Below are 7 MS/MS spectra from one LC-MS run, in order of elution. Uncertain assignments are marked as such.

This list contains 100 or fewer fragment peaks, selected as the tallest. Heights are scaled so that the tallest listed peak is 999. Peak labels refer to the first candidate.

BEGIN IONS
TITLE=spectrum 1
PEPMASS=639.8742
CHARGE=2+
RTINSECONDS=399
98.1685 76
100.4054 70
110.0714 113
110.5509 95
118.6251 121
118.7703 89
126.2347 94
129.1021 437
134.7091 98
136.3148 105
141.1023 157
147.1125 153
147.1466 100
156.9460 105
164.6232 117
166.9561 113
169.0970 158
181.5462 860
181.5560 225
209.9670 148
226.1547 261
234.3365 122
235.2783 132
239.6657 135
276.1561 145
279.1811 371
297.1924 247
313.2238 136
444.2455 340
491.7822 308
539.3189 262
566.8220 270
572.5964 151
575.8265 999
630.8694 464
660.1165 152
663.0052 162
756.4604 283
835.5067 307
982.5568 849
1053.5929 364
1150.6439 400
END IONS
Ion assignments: [(147.1125, "y1 +K"), (276.1561, "y2 +E"), (444.2455, "y4 +PA"), (756.4604, "y6 +KK[Propionyl]"), (982.5568, "y8 +PE"), (491.7822, "y8²⁺"), (1053.5929, "y9 +A"), (1150.6439, "y10 +P"), (575.8265, "y10²⁺"), (226.1547, "b2 +KP"), (297.1924, "b3 +A"), (835.5067, "b7"), (566.8220, "b10²⁺ +PAE"), (129.1021, "y1-H2O"), (279.1811, "b3-H2O"), (630.8694, "precursor-H2O²⁺"), (141.1023, "internal-PA-CO"), (169.0970, "internal-PA"), (313.2238, "internal-KK[Propionyl]"), (539.3189, "internal-PEKK[Propionyl]")]
First choice: KPAPEKK[Propionyl]PAEK
Confidence in the match: tentative
Close rivals: KPAPEK[Propionyl]KPAEK (doubtful)
The site of the modification is ambiguous.
From protein: Large ribosomal subunit protein uL4 (RPL4, P36578)
Protein's organism: Homo sapiens

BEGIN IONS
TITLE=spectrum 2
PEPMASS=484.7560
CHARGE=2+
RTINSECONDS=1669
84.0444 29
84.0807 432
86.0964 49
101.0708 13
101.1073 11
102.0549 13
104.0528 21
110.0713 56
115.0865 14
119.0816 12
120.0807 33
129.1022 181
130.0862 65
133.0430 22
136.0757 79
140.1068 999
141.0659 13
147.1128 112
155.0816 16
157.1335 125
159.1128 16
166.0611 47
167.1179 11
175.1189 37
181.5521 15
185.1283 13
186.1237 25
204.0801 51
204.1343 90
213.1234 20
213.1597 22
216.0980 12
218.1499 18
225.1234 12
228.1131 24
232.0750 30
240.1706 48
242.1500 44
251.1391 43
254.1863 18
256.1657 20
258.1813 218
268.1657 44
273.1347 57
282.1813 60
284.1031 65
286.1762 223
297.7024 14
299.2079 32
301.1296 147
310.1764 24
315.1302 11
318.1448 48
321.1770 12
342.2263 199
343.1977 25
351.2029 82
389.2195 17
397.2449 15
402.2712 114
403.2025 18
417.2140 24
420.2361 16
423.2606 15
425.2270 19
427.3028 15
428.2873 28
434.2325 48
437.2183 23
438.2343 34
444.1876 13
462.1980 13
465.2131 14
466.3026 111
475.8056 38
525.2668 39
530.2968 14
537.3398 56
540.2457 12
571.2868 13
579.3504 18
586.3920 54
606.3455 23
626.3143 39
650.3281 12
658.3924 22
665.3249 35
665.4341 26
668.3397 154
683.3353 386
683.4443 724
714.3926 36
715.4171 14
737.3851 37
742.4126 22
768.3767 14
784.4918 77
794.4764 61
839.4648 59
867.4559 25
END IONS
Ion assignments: [(147.1128, "y1 +K"), (204.1343, "y2 +G"), (351.2029, "y3 +F"), (438.2343, "y4 +S"), (525.2668, "y5 +S"), (626.3143, "y6 +T"), (683.3353, "y7 +G"), (867.4559, "y8 +K[Propionyl]"), (434.2325, "y8²⁺"), (286.1762, "b2 +TK[Propionyl]"), (343.1977, "b3 +G"), (129.1022, "y1-H2O"), (130.0862, "y1-NH3"), (186.1237, "y2-H2O"), (665.3249, "y7-H2O"), (425.2270, "y8-H2O²⁺"), (268.1657, "b2-H2O"), (258.1813, "a2"), (84.0807, "K-NH3 immonium"), (101.1073, "K immonium"), (120.0807, "F immonium")]
First choice: TK[Propionyl]GTSSFGK
Confidence in the match: fairly confident
Matched intensity: 32%
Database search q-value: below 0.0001
From protein: Large ribosomal subunit protein eL37 (RPL37, P61927)
Protein's organism: Homo sapiens
Order not shown by the fragments: none

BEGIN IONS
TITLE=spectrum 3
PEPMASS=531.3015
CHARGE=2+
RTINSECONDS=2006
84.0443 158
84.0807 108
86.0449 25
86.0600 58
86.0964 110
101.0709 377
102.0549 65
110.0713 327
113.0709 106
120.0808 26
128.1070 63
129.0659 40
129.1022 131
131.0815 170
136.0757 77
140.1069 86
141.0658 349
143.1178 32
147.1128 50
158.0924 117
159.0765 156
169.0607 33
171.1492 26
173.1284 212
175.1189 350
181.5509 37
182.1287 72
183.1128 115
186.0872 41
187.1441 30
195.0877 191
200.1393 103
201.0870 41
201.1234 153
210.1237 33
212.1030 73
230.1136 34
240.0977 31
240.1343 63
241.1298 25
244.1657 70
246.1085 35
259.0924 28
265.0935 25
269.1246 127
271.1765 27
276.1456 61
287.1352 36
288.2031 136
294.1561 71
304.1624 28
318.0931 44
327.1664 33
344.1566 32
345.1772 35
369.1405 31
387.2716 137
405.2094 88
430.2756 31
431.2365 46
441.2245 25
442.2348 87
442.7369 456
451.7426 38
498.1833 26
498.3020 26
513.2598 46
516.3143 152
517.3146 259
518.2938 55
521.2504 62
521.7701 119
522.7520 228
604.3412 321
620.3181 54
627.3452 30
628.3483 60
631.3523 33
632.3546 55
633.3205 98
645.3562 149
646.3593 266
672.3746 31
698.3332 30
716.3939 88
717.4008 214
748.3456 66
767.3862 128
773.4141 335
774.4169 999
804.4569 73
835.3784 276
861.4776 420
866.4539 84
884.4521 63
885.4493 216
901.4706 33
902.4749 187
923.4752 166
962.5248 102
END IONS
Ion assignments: [(175.1189, "y1 +R"), (430.2756, "y3 +AK[Propionyl]"), (517.3146, "y4 +S"), (604.3412, "y5 +S"), (804.4569, "y7 +SL"), (861.4776, "y8 +G"), (962.5248, "y9 +T"), (201.1234, "b2 +VT"), (345.1772, "b4 +GS"), (158.0924, "y1-NH3"), (183.1128, "b2-H2O"), (240.1343, "b3-H2O"), (327.1664, "b4-H2O"), (173.1284, "a2"), (246.1085, "internal-TGS"), (86.0964, "L/I immonium")]
First choice: VTGSLSSAK[Propionyl]R
Confidence in the match: fairly confident
Matched intensity: 21%
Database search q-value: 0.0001
From protein: Flap endonuclease 1 (FEN1, P39748)
Protein's organism: Homo sapiens
Order not shown by the fragments: A8-K9

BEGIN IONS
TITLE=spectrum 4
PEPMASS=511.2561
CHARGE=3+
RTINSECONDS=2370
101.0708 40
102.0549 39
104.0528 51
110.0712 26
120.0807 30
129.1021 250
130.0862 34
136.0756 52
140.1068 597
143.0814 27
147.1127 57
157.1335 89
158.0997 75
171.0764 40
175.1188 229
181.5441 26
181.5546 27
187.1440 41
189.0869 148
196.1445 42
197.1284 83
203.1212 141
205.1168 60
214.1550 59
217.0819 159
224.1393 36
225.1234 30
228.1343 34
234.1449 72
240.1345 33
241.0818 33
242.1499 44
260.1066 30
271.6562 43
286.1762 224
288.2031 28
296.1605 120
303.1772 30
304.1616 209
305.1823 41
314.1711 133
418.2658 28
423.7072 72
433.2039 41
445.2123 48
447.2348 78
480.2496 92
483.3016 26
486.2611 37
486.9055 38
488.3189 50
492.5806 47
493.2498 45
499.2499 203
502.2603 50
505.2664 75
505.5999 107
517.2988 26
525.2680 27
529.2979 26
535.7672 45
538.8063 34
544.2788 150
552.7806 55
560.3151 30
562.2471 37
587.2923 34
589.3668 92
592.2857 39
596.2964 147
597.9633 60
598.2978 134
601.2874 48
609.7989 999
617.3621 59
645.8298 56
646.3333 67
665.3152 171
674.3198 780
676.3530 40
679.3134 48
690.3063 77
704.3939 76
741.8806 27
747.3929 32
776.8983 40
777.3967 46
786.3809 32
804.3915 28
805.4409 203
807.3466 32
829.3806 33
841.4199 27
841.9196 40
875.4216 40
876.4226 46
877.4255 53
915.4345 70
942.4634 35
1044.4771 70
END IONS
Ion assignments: [(175.1188, "y1 +R"), (304.1616, "y2 +E"), (433.2039, "y3 +E"), (562.2471, "y4 +E"), (690.3063, "y5 +Q"), (423.7072, "y6²⁺ +R"), (480.2496, "y7²⁺ +L"), (544.2788, "y8²⁺ +Q"), (609.7989, "y9²⁺ +M"), (674.3198, "y10²⁺ +E"), (314.1711, "b2 +K[Propionyl]E"), (445.2123, "b3 +M"), (829.3806, "y6-NH3"), (942.4634, "y7-NH3"), (535.7672, "y8-NH3²⁺"), (601.2874, "y9-NH3²⁺"), (665.3152, "y10-H2O²⁺"), (296.1605, "b2-H2O"), (157.1335, "a1"), (286.1762, "a2"), (214.1550, "internal-QL-CO"), (242.1499, "internal-QL"), (260.1066, "internal-MQ"), (101.0708, "Q immonium"), (102.0549, "E immonium"), (104.0528, "M immonium")]
First choice: K[Propionyl]EMQLRQEEER
Confidence in the match: fairly confident
Matched intensity: 44%
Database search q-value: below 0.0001
From protein: Splicing factor, proline- and glutamine-rich (SFPQ, P23246)
Protein's organism: Homo sapiens
Order not shown by the fragments: none

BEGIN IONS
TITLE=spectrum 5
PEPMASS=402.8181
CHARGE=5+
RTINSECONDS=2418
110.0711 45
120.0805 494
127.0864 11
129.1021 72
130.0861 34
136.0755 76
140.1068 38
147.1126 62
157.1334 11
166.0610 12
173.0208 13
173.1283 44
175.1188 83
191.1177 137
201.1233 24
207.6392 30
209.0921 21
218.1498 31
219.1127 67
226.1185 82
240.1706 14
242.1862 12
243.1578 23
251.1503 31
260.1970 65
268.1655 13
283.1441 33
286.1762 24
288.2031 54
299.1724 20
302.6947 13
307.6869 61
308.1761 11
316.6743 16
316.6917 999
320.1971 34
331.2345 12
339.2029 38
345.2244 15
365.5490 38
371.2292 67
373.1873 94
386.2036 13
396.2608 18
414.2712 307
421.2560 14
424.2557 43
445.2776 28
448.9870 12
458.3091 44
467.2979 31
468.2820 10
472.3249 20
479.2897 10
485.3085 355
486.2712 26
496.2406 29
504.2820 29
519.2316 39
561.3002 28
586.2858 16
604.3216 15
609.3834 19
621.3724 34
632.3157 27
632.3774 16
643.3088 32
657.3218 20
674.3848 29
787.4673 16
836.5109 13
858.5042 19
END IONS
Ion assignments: [(175.1188, "y1 +R"), (288.2031, "y2 +L"), (472.3249, "y3 +K[Propionyl]"), (609.3834, "y4 +H"), (836.5109, "y6 +NI"), (561.3002, "y14³⁺"), (201.1233, "b2 +TV"), (386.2036, "b4 +QG"), (173.1283, "a2"), (110.0711, "H immonium")]
First choice: TVQGSGHQEHINIHK[Propionyl]LR
Confidence in the match: tentative

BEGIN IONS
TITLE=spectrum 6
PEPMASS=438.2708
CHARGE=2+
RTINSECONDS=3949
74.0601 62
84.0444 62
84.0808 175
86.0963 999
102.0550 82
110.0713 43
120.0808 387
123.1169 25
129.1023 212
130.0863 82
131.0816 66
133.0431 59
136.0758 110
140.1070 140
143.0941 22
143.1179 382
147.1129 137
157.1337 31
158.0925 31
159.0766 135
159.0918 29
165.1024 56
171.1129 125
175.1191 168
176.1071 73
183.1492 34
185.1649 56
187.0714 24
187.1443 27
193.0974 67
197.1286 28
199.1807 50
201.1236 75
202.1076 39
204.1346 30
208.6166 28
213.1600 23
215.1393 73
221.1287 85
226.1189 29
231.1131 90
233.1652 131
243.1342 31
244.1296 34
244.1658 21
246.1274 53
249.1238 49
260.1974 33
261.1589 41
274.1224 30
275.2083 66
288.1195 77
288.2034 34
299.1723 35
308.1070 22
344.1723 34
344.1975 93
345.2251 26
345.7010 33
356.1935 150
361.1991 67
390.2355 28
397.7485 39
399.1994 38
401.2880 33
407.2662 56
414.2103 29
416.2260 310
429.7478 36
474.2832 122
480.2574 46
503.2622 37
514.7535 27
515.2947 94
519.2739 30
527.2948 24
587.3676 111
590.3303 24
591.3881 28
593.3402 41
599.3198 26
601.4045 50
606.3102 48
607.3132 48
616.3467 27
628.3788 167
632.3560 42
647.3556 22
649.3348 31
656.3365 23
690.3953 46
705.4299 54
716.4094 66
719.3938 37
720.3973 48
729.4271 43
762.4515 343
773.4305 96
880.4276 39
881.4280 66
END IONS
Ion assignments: [(147.1129, "y1 +K"), (260.1974, "y2 +L"), (407.2662, "y3 +F"), (591.3881, "y4 +K[Propionyl]"), (705.4299, "y5 +N"), (762.4515, "y6 +G"), (171.1129, "b2 +IG"), (616.3467, "b5 +NK[Propionyl]F"), (729.4271, "b6 +L"), (129.1023, "y1-H2O"), (130.0863, "y1-NH3"), (390.2355, "y3-NH3"), (599.3198, "b5-NH3"), (143.1179, "a2"), (356.1935, "internal-GNK[Propionyl]"), (503.2622, "internal-GNK[Propionyl]F"), (84.0808, "K-NH3 immonium"), (86.0963, "L/I immonium"), (120.0808, "F immonium")]
First choice: IGNK[Propionyl]FLK
Confidence in the match: fairly confident
Matched intensity: 42%
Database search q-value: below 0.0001
From protein: UDP-glucose 6-dehydrogenase (UGDH, O60701)
Protein's organism: Homo sapiens
Order not shown by the fragments: none

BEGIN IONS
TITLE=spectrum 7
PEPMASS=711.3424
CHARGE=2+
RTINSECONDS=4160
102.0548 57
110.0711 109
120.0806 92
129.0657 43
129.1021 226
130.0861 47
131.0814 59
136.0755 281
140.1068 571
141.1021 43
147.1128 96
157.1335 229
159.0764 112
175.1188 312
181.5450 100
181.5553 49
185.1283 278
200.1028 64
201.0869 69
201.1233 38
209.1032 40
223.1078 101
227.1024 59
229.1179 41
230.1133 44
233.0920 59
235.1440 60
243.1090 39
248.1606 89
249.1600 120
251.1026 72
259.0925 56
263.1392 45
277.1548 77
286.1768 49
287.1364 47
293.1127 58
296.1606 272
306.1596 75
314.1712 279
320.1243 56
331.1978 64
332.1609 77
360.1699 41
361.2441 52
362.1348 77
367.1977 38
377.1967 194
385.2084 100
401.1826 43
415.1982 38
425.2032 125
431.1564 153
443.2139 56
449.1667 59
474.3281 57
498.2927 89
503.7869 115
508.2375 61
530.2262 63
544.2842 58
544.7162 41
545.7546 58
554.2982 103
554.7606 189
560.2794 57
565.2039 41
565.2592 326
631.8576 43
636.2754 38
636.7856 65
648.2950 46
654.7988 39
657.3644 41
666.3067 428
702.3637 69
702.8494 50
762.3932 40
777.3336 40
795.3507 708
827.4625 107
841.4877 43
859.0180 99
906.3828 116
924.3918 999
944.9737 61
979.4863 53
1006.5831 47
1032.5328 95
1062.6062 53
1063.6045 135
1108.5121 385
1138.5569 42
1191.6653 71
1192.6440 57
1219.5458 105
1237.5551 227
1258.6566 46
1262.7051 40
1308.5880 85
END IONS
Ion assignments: [(175.1188, "y1 +R"), (306.1596, "y2 +M"), (377.1967, "y3 +A"), (508.2375, "y4 +M"), (565.2592, "y5 +G"), (666.3067, "y6 +T"), (795.3507, "y7 +E"), (924.3918, "y8 +E"), (1108.5121, "y9 +K[Propionyl]"), (554.7606, "y9²⁺"), (1237.5551, "y10 +E"), (1308.5880, "y11 +A"), (654.7988, "y11²⁺"), (185.1283, "b2 +LA"), (314.1712, "b3 +E"), (498.2927, "b4 +K[Propionyl]"), (360.1699, "y3-NH3"), (648.2950, "y6-H2O"), (777.3336, "y7-H2O"), (906.3828, "y8-H2O"), (545.7546, "y9-H2O²⁺"), (1219.5458, "y10-H2O"), (296.1606, "b3-H2O"), (157.1335, "a2"), (286.1768, "a3"), (131.0814, "internal-TG-CO"), (159.0764, "internal-TG"), (201.0869, "internal-AE"), (259.0925, "internal-EE"), (367.1977, "internal-AEK[Propionyl]-H2O"), (385.2084, "internal-AEK[Propionyl]"), (425.2032, "internal-EK[Propionyl]E-H2O"), (443.2139, "internal-EK[Propionyl]E"), (102.0548, "E immonium")]
First choice: LAEK[Propionyl]EETGMAMR
Confidence in the match: fairly confident
Matched intensity: 55%
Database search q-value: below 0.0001
From protein: Protein-glutamine gamma-glutamyltransferase 2 (TGM2, P21980)
Protein's organism: Homo sapiens
Order not shown by the fragments: none

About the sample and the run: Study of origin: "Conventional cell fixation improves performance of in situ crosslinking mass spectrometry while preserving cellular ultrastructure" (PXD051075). The study's record names Escherichia coli and Homo sapiens. Recorded for this sample: strain: A549; material: cells; treatment: 4% formaldehyde fixation; dose: 1 mM labeling reagent; time: 30 min labeling; medium: Ham's F-12K with 10% FBS. Digestion enzyme: trypsin. The fragmentation method was HCD, and the measurements were made on Orbitrap Eclipse.